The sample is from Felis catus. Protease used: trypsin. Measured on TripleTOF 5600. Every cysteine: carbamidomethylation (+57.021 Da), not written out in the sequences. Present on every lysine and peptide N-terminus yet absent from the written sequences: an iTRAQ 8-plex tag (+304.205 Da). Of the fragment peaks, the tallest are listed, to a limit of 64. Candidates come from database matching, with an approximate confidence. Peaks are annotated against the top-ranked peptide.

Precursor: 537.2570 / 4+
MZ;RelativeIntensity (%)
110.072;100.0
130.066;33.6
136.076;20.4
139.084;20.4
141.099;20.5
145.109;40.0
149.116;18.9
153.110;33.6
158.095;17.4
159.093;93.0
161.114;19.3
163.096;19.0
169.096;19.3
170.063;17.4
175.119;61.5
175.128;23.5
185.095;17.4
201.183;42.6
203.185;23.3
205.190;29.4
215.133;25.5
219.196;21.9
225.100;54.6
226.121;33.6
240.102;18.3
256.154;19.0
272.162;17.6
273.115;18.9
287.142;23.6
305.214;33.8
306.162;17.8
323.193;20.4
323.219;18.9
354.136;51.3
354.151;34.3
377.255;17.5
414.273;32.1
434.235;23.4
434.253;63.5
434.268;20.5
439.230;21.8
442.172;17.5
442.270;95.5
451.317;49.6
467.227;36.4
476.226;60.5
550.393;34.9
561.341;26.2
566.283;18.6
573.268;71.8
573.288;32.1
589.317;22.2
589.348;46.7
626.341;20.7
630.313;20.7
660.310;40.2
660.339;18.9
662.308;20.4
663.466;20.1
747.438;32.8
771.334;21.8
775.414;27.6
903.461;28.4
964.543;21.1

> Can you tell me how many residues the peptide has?
14 residues long.

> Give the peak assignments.
110.072 imm(H); 158.095 y1-NH3+; 159.093 imm(W); 175.119 y1+; 273.115 y2-NH3+; 287.142 y4++; 305.214 intact tag; 414.273 a1+; 442.270 b1+; 476.226 y3+; 561.341 a2+; 573.268 y4+; 589.348 b2+; 660.310 y5+; 747.438 a3+; 771.334 y6-NH3+; 775.414 b3+; 903.461 b4+

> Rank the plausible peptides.
  HFWQQDDPQSPWDR | 99%

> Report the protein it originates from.
Apolipoprotein A-I (APOA1, A0ABI7YH13), residues 70 to 83.

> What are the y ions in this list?
y1, y3, y4 and y5.

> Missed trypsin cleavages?
The peptide contains none.

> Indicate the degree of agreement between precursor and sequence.
Calculated m/z: 537.2566; error: +0.8 ppm.